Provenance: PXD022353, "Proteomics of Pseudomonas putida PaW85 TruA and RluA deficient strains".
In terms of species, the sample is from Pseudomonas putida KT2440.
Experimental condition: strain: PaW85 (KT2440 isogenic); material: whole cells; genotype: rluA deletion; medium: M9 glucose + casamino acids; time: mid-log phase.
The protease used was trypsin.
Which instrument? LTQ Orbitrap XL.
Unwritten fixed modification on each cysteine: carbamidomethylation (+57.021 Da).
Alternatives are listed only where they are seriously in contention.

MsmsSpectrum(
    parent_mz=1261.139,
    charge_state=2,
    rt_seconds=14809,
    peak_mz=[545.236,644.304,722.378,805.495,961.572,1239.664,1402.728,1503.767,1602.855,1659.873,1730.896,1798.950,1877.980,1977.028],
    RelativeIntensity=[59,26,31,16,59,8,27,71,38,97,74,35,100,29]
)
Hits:
* DAGMGLVFAGVTYYDGVGFLVNKK (90%)
Chemical formula: C117H177N27O33S | Theoretical neutral mass: 2520.2723 Da | Explained intensity: 90% | Bonds covered: 10 of 23 | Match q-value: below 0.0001 | Observed mass: 2520.263 Da | Residues whose order the peaks leave open: D1-L6, Y14-D15, G16-V17, G18-K24
Ions assigned: 805.50 is y7, 961.57 is y9 +GV, 1239.66 is y11 +YD, 1402.73 is y12 +Y, 1503.77 is y13 +T, 1602.86 is y14 +V, 1659.87 is y15 +G, 1730.90 is y16 +A, 1877.98 is y17 +F, 1977.03 is y18 +V, 545.24 is b6, 644.30 is b7 +V